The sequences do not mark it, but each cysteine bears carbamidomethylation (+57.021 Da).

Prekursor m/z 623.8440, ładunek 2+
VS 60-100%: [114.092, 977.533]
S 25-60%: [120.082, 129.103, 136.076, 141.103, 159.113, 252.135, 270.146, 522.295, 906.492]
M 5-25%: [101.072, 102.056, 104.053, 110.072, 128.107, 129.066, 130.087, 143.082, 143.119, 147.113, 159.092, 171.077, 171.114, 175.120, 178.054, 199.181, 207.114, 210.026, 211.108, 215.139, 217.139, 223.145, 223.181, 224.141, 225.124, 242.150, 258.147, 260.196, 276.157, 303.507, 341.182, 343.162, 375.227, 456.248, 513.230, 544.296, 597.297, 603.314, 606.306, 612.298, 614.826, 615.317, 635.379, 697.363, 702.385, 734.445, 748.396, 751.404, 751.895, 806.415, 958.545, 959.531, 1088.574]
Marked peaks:
y1: 147.113
y2: 276.157
y3: 375.227
y4: 522.295
y5: 635.379
y6: 734.445
y8: 906.492
y9: 977.533
b2: 270.146
b3: 341.182
b5: 513.230
b6: 612.298
y1-H2O: 129.103
y1-NH3: 130.087
y2-H2O: 258.147
y9-H2O: 959.531
y10-NH3: 1088.574
y10-H2O++: 544.296
b2-H2O: 252.135
a1: 114.092
a2: 242.150
precursor-H2O++: 614.826
precursor-NH3++: 615.317
int. AG: 129.066
int. AGDV: 343.162
immonium Q: 101.072
immonium E: 102.056
immonium F: 120.082
Putative peptide: [Acetyl]-VQAGDVIFVEK
Certainty: probable
Mods: acetylation on the N-terminus
Elemental formula: C57H91N13O18
Theoretical neutral mass: 1245.6605 Da
Precursor mass error: +10.4 ppm
Share of listed intensity explained: 61%
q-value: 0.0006
Order not shown by the fragments: V1-Q2, G4-D5

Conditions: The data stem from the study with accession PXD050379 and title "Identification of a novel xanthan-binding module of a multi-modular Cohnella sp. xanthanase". This one is from Cohnella sp. Sample details: strain: 56 VKM B-36720; genome: JAZDQE000000000; material: culture supernatant (secretome); extract: in-gel tryptic digest. Peptides were generated by digestion with trypsin. Measured on Q Exactive HF (HCD).